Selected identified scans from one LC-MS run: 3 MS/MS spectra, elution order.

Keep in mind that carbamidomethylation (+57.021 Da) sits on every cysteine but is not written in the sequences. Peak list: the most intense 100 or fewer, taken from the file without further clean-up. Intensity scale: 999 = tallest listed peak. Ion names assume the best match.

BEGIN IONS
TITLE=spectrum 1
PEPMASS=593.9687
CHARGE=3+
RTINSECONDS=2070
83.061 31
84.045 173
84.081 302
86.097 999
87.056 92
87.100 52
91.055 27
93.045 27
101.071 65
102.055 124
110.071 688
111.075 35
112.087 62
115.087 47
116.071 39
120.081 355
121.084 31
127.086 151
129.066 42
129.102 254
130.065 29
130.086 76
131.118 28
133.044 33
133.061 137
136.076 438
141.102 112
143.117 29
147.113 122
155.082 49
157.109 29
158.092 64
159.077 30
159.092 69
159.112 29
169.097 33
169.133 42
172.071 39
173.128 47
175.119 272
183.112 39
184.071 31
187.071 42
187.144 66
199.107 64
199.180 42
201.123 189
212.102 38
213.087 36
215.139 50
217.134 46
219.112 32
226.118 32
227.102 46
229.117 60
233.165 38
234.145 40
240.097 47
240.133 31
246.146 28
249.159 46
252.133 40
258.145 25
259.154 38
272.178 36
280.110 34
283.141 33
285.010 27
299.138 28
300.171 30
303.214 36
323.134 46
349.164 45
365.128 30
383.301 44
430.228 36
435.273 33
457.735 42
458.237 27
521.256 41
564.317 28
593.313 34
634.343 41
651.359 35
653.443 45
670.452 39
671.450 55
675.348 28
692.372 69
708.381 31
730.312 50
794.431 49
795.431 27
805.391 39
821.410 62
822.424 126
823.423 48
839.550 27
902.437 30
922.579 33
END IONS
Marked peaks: 175.119 y(1) +R, 435.273 y(3) +FL, 564.317 y(4) +E, 692.372 y(5) +Q, 821.410 y(6) +E, 651.359 b(5), 708.381 b(6) +G, 822.424 b(7) +N, 157.109 y(1)-H2O, 158.092 y(1)-NH3, 675.348 y(5)-NH3, 805.391 b(7)-NH3, 794.431 a(7), 129.066 internal-AG, 172.071 internal-GN, 84.045 imm(E-H2O), 86.097 imm(L/I), 87.056 imm(N), 101.071 imm(Q), 102.055 imm(E), 110.071 imm(H), 112.087 imm(R-NH3), 120.081 imm(F), 136.076 imm(Y), 87.100 imm(L/I) iso1, 111.075 imm(H) iso1, 121.084 imm(F) iso1, 795.431 a(7) iso1, 823.423 b(7) iso1
Peptide: RFYLAGNHEQEFLR (prob. 99%)
Modified residues: none | Precursor error: -0.6 ppm | Intensity explained: 52%

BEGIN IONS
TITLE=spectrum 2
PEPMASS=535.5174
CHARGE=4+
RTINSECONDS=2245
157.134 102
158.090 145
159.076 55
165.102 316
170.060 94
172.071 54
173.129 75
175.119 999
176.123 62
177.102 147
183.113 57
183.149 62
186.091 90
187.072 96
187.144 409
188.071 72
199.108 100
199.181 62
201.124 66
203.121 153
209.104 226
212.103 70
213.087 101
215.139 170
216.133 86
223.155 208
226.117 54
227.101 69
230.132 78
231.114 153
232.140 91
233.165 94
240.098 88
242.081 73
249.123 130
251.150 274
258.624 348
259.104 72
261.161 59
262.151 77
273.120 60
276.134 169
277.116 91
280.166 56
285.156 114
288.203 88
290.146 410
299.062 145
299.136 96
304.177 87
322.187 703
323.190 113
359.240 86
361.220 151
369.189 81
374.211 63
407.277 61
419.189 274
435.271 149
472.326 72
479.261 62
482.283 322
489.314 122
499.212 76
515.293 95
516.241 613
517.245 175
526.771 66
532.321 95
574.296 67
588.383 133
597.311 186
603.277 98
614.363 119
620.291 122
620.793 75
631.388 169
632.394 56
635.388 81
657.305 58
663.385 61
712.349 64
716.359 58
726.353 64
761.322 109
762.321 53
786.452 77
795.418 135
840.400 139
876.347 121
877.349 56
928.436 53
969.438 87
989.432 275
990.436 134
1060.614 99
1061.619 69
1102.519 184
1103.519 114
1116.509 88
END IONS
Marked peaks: 175.119 y(1) +R, 290.146 y(2) +D, 419.189 y(3) +E, 516.241 y(4) +P, 258.624 y(4) 2+, 603.277 y(5) +S, 716.359 y(6) +L, 928.436 y(8) +PD, 657.305 y(11) 2+ +NDR, 322.187 b(3) +IAH, 435.271 b(4) +L, 663.385 b(6) +LD, 712.349 b(12) 2+, 574.296 b(15) 3+ +LSP, 158.090 y(1)-NH3, 273.120 y(2)-NH3, 499.212 y(4)-NH3, 304.177 b(3)-H2O, 597.311 b(10)-H2O 2+, 157.134 a(2), 407.277 a(4), 635.388 a(6), 369.189 internal-DRP, 479.261 internal-HLLD, 176.123 y(1) iso1, 323.190 b(3) iso1, 517.245 y(4) iso1
Peptide: IAHLLDYNDRPDLSPEDR (prob. 99%)
Modified residues: none | Precursor error: +0.6 ppm | Intensity explained: 38%

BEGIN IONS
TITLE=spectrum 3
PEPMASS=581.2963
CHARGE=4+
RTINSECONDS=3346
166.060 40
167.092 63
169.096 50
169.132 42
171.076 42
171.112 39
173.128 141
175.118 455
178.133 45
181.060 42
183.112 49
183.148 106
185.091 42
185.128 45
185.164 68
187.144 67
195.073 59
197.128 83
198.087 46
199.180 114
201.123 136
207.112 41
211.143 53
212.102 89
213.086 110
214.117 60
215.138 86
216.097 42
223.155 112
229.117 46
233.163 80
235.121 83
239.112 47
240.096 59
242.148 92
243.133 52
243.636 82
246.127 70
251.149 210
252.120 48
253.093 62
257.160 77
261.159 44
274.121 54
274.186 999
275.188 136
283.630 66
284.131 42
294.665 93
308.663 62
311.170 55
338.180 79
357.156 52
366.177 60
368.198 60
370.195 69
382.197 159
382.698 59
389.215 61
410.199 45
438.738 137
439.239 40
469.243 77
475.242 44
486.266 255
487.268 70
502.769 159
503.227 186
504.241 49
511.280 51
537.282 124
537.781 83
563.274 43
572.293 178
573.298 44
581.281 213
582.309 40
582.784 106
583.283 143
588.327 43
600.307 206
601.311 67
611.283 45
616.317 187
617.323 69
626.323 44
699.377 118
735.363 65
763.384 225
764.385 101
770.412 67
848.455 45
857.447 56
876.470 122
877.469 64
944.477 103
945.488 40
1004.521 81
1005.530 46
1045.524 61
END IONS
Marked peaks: 175.118 y(1) +R, 274.186 y(2) +V, 389.215 y(3) +D, 486.266 y(4) +P, 243.636 y(4) 2+, 600.307 y(5) +N, 699.377 y(6) +V, 770.412 y(7) +A, 857.447 y(8) +S, 944.477 y(9) +S, 1045.524 y(10) +T, 251.149 b(2) +HL, 252.120 b(4) 2+ +HD, 616.317 b(5) +I, 308.663 b(5) 2+, 763.384 b(6) +F, 382.197 b(6) 2+, 876.470 b(7) +L, 438.738 b(7) 2+, 1004.521 b(8) +Q, 502.769 b(8) 2+, 257.160 y(2)-NH3, 469.243 y(4)-NH3, 235.121 y(4)-NH3 2+, 583.283 y(5)-NH3, 370.195 b(3)-H2O, 223.155 a(2), 588.327 a(5), 171.112 internal-AV, 185.091 internal-PD-CO, 187.144 internal-LT-CO, 197.128 internal-LT-H2O, 201.123 internal-DI-CO, 212.102 internal-NP, 213.086 internal-PD, 214.117 internal-VN, 215.138 internal-LT, 229.117 internal-DI, 233.163 internal-IF-CO, 242.148 internal-LQ, 246.127 internal-CL-CO, 253.093 internal-HD, 261.159 internal-IF, 274.121 internal-CL, 311.170 internal-VNP, 366.177 internal-LHD, 503.227 internal-QCLT, 275.188 y(2) iso1, 382.698 b(6) 2+ iso1, 439.239 b(7) 2+ iso1, 487.268 y(4) iso1, 601.311 y(5) iso1, 617.323 b(5) iso1, 764.385 b(6) iso1, 877.469 b(7) iso1, 945.488 y(9) iso1, 1005.530 b(8) iso1
Peptide: HLHDIFLQCLTSSAVNPDVR (prob. 99%)
Modified residues: only the fixed ones | Precursor error: -1.1 ppm | Intensity explained: 70%

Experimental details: Digestion: trypsin. Fragmentation = HCD.